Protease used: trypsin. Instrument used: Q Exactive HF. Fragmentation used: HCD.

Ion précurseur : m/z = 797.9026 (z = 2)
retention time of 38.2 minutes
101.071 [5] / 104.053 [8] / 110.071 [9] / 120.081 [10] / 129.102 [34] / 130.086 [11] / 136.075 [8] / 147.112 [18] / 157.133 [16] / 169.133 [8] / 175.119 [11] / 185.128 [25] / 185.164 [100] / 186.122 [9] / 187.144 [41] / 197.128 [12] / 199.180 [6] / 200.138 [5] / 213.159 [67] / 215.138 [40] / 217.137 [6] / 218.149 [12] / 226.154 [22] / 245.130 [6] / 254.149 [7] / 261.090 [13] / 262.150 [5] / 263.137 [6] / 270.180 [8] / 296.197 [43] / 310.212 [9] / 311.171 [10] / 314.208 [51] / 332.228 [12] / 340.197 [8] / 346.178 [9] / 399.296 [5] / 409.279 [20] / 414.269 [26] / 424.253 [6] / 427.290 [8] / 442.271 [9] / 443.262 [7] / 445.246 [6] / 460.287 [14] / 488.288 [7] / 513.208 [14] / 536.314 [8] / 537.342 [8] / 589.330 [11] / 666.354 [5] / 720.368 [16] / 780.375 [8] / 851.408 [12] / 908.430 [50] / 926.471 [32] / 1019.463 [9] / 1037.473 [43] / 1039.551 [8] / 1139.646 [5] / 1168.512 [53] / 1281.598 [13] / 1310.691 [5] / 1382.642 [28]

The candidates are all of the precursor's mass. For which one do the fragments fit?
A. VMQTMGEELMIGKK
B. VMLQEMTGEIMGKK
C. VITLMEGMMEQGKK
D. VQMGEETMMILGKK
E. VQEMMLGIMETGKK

VITLMEGMMEQGKK, listed as C.

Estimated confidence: almost certain
Interpreted peaks: [(147.112, "y_1"), (332.228, "y_3"), (460.287, "y_4"), (589.330, "y_5"), (720.368, "y_6"), (851.408, "y_7"), (908.430, "y_8"), (1037.473, "y_9"), (1168.512, "y_10"), (1281.598, "y_11"), (1382.642, "y_12"), (213.159, "b_2"), (314.208, "b_3"), (427.290, "b_4"), (129.102, "y_1-H2O"), (130.086, "y_1-NH3"), (443.262, "y_4-NH3"), (1019.463, "y_9-H2O"), (296.197, "b_3-H2O"), (409.279, "b_4-H2O"), (185.164, "a_2"), (399.296, "a_4"), (186.122, "internal GK"), (187.144, "internal IT-CO"), (197.128, "internal IT-H2O"), (215.138, "internal IT"), (217.137, "internal LM-CO"), (245.130, "internal LM"), (261.090, "internal ME"), (346.178, "internal TLM"), (101.071, "imm Q"), (104.053, "imm M")]